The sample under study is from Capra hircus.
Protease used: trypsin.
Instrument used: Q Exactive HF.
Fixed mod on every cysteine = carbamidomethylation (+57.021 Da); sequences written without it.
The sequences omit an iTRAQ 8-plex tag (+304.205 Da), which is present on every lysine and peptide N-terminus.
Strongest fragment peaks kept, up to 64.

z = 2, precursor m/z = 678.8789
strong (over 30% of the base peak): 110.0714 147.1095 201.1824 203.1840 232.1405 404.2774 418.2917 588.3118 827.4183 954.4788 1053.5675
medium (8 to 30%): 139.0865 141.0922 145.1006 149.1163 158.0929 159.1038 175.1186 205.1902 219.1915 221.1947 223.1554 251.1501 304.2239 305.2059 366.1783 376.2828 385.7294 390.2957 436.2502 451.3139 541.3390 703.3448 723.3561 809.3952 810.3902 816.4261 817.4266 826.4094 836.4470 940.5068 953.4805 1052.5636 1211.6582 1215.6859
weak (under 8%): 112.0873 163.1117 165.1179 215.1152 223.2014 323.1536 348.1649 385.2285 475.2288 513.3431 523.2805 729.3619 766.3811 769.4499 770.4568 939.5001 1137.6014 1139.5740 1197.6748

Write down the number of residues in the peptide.
Peptide length = 10 residues.

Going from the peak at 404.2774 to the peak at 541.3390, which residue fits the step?
Gap 137.0616: histidine (H), residue mass 137.0589.

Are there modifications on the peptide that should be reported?
No modifications to list.

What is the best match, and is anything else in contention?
{"VHIDIGADGR": "99%"}

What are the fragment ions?
110.07 (imm H), 112.09 (imm R-NH3), 158.09 (y1-NH3), 175.12 (y1), 215.12 (y2-NH3), 232.14 (y2), 366.18 (internal HID), 376.28 (a1), 404.28 (b1), 475.23 (y5), 513.34 (a2), 541.34 (b2), 588.31 (y6), 703.34 (y7), 769.45 (b4), 816.43 (y8), 817.43 (y8 isotope), 953.48 (y9)

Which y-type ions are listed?
y1, y2, y5, y6, y7, y8 and y9.